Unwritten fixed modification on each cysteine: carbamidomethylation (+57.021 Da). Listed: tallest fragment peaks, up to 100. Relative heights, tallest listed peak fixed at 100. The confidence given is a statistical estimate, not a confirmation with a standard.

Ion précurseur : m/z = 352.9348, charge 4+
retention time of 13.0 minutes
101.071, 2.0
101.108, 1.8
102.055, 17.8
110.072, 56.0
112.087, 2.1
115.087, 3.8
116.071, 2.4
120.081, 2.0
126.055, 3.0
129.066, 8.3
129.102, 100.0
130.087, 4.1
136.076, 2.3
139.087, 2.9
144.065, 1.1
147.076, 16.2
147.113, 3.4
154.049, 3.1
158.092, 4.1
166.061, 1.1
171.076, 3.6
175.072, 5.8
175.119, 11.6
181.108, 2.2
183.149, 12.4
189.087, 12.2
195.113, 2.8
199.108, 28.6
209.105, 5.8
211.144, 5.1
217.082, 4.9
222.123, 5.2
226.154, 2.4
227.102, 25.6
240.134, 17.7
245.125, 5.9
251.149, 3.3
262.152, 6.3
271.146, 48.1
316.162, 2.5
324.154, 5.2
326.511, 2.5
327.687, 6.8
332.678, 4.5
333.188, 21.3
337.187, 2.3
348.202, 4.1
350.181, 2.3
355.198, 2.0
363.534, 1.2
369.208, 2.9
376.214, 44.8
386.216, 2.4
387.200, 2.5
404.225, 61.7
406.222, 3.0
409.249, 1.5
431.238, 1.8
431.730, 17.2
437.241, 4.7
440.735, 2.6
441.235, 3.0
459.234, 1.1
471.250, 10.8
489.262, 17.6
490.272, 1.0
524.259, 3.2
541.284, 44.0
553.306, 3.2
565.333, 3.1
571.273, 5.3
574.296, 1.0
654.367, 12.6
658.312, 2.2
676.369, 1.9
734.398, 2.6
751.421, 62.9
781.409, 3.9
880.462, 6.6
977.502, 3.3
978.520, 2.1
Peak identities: 101.108 -> imm(K); 102.055 -> imm(E); 110.072 -> imm(H); 112.087 -> imm(R-NH3); 147.076 -> a2; 158.092 -> y1-NH3; 175.072 -> b2; 175.119 -> y1; 181.108 -> internal HA-CO; 183.149 -> internal PL-CO; 189.087 -> internal SE-CO; 199.108 -> internal PE-CO; 209.105 -> internal HA; 211.144 -> internal PL; 217.082 -> internal SE; 226.154 -> internal KP; 227.102 -> internal PE; 245.125 -> y2-NH3; 251.149 -> y7+++; 262.152 -> y2; 271.146 -> y5++; 316.162 -> y3-NH3; 324.154 -> internal PEP; 326.511 -> y9+++; 327.687 -> y6++; 333.188 -> y3; 337.187 -> internal EKP-H2O; 348.202 -> internal PLH; 355.198 -> internal EKP; 369.208 -> y10+++; 376.214 -> y7++; 386.216 -> y4-H2O; 387.200 -> y4-NH3; 404.225 -> y4; 431.730 -> y8-H2O++; 437.241 -> internal PEPL; 440.735 -> y8++; 441.235 -> y12+++; 489.262 -> y9++; 524.259 -> y5-NH3; 541.284 -> y5; 553.306 -> y10++; 574.296 -> b11++; 654.367 -> y6; 658.312 -> b6; 734.398 -> y7-NH3; 751.421 -> y7; 880.462 -> y8
Best candidate: SSEKPEPLHAASR, probability 99%
PTMs: none
Calculated monoisotopic mass: 1407.7106 Da
Mass error: -0.4 ppm
Matched intensity: 74%
Backbone bonds with an ion: 12 of 12
From protein: PTPRN (MEDL_47293, A0A8S3TLW6)
Precursor neutral mass: 1407.710 Da
Order not fixed by the main ion series: none

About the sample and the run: Biological source: Mytilus edulis. The sample: material: digestive gland mitochondria; extract: phosphoprotein enrichment; treatment: normoxic control. The proteins underwent trypsin digestion. Recorded on Q Exactive.